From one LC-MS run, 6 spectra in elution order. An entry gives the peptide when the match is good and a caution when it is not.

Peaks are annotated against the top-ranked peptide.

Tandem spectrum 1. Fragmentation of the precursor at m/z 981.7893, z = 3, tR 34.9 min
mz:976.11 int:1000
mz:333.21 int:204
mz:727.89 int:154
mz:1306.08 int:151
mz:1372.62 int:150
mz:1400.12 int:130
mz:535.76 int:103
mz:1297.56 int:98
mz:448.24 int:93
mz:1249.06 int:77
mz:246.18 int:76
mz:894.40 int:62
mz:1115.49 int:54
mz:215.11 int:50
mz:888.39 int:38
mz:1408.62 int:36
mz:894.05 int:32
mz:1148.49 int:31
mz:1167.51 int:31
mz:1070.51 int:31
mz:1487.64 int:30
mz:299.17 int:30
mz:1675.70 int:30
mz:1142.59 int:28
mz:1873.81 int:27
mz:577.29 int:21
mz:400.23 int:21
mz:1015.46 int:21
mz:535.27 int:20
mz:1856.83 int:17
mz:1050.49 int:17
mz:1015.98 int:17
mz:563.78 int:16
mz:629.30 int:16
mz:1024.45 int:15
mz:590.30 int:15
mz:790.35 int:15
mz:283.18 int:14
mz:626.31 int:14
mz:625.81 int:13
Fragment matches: nothing assigned
Candidates: unknown

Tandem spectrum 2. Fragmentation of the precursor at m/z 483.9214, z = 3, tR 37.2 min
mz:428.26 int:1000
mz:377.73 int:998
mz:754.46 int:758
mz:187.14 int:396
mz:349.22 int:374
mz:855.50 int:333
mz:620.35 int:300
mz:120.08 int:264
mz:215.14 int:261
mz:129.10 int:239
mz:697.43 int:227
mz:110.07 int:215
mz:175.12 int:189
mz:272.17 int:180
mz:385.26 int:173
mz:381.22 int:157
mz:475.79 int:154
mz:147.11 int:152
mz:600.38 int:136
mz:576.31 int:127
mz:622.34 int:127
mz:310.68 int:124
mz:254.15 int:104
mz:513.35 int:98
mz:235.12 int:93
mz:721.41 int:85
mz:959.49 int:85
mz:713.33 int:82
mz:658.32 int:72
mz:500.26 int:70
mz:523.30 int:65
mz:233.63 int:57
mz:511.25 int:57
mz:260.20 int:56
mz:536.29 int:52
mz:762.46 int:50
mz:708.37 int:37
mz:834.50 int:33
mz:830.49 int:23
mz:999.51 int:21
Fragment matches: [(110.07, "imm. H"), (129.10, "y1-H2O"), (147.11, "y1"), (310.68, "y6++"), (381.22, "y3"), (500.26, "b5"), (523.30, "y5"), (620.35, "y6"), (713.33, "b8-H2O")]
Candidates:
1) PMSLASGSVPAAPHK (leaning)

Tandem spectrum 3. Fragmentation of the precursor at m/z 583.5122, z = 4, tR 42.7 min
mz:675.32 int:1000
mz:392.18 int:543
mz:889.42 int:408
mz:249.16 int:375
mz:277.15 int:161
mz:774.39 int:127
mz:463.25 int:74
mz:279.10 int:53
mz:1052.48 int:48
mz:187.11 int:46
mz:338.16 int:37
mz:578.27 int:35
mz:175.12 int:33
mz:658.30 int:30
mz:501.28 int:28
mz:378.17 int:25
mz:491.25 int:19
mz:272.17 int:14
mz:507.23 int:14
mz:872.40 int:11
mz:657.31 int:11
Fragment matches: nothing assigned
Candidates: not identified
Several fragments fit a peptide of similar m/z: LYDVPANSMR/2 at m/z 583.29, with y1 175.12, b2 277.15, b3 392.18, b4 491.25, y4 507.23, y5 578.27, y6 675.32, y7 774.39, y8 889.42, y9 1052.48

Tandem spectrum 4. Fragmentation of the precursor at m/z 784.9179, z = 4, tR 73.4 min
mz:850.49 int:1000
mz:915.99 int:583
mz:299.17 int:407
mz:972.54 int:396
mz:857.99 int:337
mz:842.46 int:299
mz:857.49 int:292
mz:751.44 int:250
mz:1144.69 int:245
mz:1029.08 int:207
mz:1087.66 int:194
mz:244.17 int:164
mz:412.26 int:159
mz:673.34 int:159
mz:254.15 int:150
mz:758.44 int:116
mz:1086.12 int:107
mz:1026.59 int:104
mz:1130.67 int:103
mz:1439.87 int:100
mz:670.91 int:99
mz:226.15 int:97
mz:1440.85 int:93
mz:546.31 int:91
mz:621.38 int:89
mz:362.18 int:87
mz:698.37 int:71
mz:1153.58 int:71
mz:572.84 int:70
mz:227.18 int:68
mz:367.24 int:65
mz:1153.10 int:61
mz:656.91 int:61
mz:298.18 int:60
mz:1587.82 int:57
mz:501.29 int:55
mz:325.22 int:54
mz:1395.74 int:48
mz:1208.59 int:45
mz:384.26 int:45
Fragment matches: nothing assigned
Candidates: none found

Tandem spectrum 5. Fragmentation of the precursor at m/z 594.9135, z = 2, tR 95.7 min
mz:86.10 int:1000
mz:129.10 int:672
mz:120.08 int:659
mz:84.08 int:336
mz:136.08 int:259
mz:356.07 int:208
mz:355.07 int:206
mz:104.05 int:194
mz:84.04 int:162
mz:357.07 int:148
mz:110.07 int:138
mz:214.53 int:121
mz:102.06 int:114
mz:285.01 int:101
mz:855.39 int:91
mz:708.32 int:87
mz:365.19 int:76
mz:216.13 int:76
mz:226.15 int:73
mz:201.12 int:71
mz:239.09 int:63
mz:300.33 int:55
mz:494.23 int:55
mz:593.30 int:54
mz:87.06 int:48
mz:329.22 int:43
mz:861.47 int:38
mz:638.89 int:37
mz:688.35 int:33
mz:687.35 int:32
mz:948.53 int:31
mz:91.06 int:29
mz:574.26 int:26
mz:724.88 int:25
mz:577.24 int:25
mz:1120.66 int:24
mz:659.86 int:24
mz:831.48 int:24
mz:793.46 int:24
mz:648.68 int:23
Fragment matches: nothing assigned
Candidates: no confident match

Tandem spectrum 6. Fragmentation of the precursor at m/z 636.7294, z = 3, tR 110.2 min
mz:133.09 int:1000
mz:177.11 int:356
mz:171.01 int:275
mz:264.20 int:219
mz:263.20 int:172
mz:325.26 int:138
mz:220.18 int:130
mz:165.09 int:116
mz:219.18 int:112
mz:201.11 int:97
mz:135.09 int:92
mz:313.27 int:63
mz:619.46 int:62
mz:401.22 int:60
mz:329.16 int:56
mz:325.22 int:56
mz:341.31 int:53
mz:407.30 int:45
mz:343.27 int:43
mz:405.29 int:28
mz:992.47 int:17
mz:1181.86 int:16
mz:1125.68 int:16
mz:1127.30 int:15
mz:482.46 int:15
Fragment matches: nothing assigned
Candidates: not identified

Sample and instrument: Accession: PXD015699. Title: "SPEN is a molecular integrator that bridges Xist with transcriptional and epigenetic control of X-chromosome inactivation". Organism(s): Mus musculus. The sample: material: nuclear extract; extract: GFP-trap immunoprecipitate. Digested with trypsin. Precursors were fragmented using HCD; instrument: Q Exactive HF-X.